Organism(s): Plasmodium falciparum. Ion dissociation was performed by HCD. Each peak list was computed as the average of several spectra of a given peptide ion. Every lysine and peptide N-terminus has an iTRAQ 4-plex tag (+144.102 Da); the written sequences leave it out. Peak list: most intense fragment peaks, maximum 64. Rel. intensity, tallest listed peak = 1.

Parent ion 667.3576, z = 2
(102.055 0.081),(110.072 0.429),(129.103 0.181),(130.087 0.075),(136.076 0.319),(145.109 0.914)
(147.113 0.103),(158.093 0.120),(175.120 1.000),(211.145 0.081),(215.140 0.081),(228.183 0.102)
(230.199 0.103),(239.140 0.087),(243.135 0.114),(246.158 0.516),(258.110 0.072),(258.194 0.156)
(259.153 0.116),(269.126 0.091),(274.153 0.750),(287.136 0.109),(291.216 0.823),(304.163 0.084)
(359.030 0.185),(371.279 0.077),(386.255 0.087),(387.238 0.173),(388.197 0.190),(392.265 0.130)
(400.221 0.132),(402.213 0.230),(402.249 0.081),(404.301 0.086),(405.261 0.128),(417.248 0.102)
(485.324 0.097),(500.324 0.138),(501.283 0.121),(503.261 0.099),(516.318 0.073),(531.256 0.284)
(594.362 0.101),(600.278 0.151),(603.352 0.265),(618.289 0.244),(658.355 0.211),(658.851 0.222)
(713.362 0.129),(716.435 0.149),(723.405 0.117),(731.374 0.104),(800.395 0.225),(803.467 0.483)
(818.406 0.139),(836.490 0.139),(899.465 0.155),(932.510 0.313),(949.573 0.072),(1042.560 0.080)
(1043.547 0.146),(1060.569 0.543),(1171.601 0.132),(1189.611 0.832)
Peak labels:
175.120  y1
145.109  tag ion
274.153  b1
1060.569  y9
246.158  a1
803.467  y7
932.510  y8
531.256  b3
603.352  y5
618.289  b4
402.213  b2
800.395  b6-H2O
658.851  prec-NH3²⁺
658.355  prec-H2O²⁺
899.465  b7-H2O
600.278  b4-H2O
716.435  y6
1043.547  y9-NH3
818.406  b6
400.221  y3-NH3
713.362  b5-H2O
158.093  y1-NH3
243.135  int(LE)
287.136  y2-NH3
731.374  b5
417.248  y3
503.261  a3
304.163  y2
215.140  int(LE-CO)
102.055  imm E
1042.560  y9-H2O
516.318  y4
258.110  int(QE)
Shortlist: {"EQESISVLER": "99%"}
Mods: only the fixed ones | Elemental formula: C53[13C]3H96N15[15N]O21 | Calculated mass: 1332.7007 Da | Matched intensity: 60% | Order taken from the database: none